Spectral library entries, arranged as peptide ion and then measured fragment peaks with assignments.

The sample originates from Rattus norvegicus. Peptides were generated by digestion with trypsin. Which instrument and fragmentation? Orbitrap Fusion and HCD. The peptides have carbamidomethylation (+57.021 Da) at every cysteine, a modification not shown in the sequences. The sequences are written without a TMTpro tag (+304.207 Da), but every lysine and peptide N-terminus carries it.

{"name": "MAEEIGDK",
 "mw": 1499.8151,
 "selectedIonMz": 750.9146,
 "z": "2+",
 "MZ": [212.566, 451.320, 305.214, 230.170, 765.378, 436.255, 623.369, 1081.510, 418.299, 175.119, 420.241, 507.292, 548.373, 636.335, 233.181, 388.288, 337.228, 1050.509, 323.225, 508.342, 408.261, 557.302, 736.453, 1346.621, 322.241, 1344.702, 566.346, 1345.622, 865.494, 158.093, 136.076, 878.461, 1341.598, 173.150, 622.322, 362.237, 390.303, 248.194, 476.287, 1340.682, 1339.687, 504.283, 120.081, 443.734, 680.353, 392.247, 434.257, 1339.605, 246.156, 614.329, 737.381, 505.765, 902.272, 746.242, 935.438, 635.333, 419.257, 575.320, 376.251, 1344.616, 1090.740, 418.245, 1196.616, 155.082],
 "h": [100, 91, 59, 56, 56, 49, 39, 31, 29, 29, 28, 25, 22, 21, 21, 20, 19, 18, 18, 16, 16, 15, 15, 14, 14, 13, 12, 12, 11, 11, 11, 11, 11, 10, 10, 10, 10, 10, 10, 10, 9, 9, 9, 9, 9, 8, 8, 8, 8, 7, 7, 7, 7, 7, 7, 7, 7, 7, 6, 6, 6, 6, 6, 6],
 "ann": ["", "y1+", "cleaved tag", "", "b4+", "b1+", "y3+", "", "", "", "", "b2+", "", "b3+", "", "", "", "b7+", "", "", "a1+", "", "y4+", "", "", "", "y2+", "", "y5+", "", "", "b5+", "", "", "", "", "", "", "", "", "", "", "", "", "", "", "", "", "", "", "a4+", "", "", "", "", "", "", "", "", "", "", "", "", ""]}
Probability: 99%

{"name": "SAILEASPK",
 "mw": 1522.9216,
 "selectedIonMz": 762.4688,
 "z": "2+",
 "MZ": [548.373, 576.367, 463.283, 392.246, 451.320, 818.495, 305.214, 230.170, 689.452, 889.531, 635.405, 580.341, 706.442, 976.563, 631.410, 433.273, 388.288, 948.569, 233.180, 435.288, 835.484, 445.274, 136.076, 958.551, 693.425, 120.081, 364.251, 661.458, 1366.805, 261.087, 807.468, 790.498, 1363.792, 534.357, 232.177, 1061.650, 362.134, 817.471, 374.236, 878.502, 440.214, 405.278, 290.150, 387.236, 1007.547, 323.225, 248.194, 1365.794, 374.223, 1362.791, 179.170, 322.241, 722.061, 319.210, 552.346, 247.108, 201.087, 617.395, 547.369, 175.119, 369.177, 722.023, 370.210, 406.242],
 "h": [100, 48, 47, 35, 31, 31, 22, 21, 21, 19, 15, 14, 13, 12, 12, 12, 11, 10, 8, 8, 7, 6, 6, 6, 6, 5, 5, 5, 4, 4, 4, 4, 4, 4, 3, 3, 3, 3, 3, 3, 3, 3, 3, 3, 3, 3, 3, 3, 2, 2, 2, 2, 2, 2, 2, 2, 2, 2, 2, 2, 2, 2, 2, 2],
 "ann": ["y2+", "b3+", "b2+", "b1+", "y1+", "b5+", "cleaved tag", "", "b4+", "b6+", "y3+", "", "y4+", "b7+", "", "", "", "y6+", "", "a2+", "y5+", "b2-H2O+", "", "b7-H2O+", "", "", "a1+", "a4+", "", "", "", "a5+", "", "", "", "y7+", "", "y5-H2O+", "", "", "", "", "", "", "", "", "", "", "", "", "", "", "", "", "", "", "internal EA", "y3-H2O+", "", "", "", "", "", ""]}
Probability: 99%

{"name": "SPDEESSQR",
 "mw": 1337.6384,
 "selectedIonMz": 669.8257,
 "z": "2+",
 "MZ": [735.327, 477.242, 392.246, 1178.510, 175.119, 1183.527, 1182.523, 604.326, 606.285, 947.407, 1181.519, 471.172, 733.369, 212.287, 1177.510, 1166.505, 364.252, 1161.489, 1160.487, 342.130, 1165.503, 305.215, 286.151, 158.093, 717.316, 1164.500, 862.411, 558.205, 230.170, 303.178, 390.210, 213.087, 269.124, 588.274, 216.098, 443.273, 1163.495, 212.294, 338.146, 268.141, 373.183, 1034.437, 1109.483, 930.377, 212.324, 540.194, 834.418, 460.215, 833.328, 459.231, 374.236, 212.320, 850.353, 356.157, 328.114, 233.181, 931.432, 329.193, 212.329, 705.374, 199.072, 226.119, 616.813, 157.109],
 "h": [100, 61, 58, 49, 47, 38, 34, 34, 30, 25, 23, 22, 22, 18, 17, 16, 16, 15, 13, 13, 13, 11, 11, 11, 11, 11, 10, 9, 9, 9, 8, 8, 7, 7, 7, 7, 7, 6, 6, 6, 6, 6, 6, 6, 6, 6, 5, 5, 5, 5, 5, 5, 4, 4, 4, 4, 4, 4, 4, 4, 4, 4, 4, 4],
 "ann": ["y6+", "y4+", "b1+", "", "y1+", "", "", "b3+", "y5+", "y8+", "", "internal PDEE", "b4+", "", "", "", "a1+", "", "", "internal PDE", "", "cleaved tag", "y2-NH3+", "y1-NH3+", "y6-H2O+", "", "b5+", "internal PDEES", "", "y2+", "y3+", "internal PD", "", "y5-H2O+", "internal SQ", "", "", "", "", "", "y3-NH3+", "", "", "y8-NH3+", "", "", "a5+", "y4-NH3+", "y7-NH3+", "y4-H2O+", "", "", "y7+", "", "", "", "b6-H2O+", "", "", "a4+", "", "", "", "y1-H2O+"]}
Probability: 99%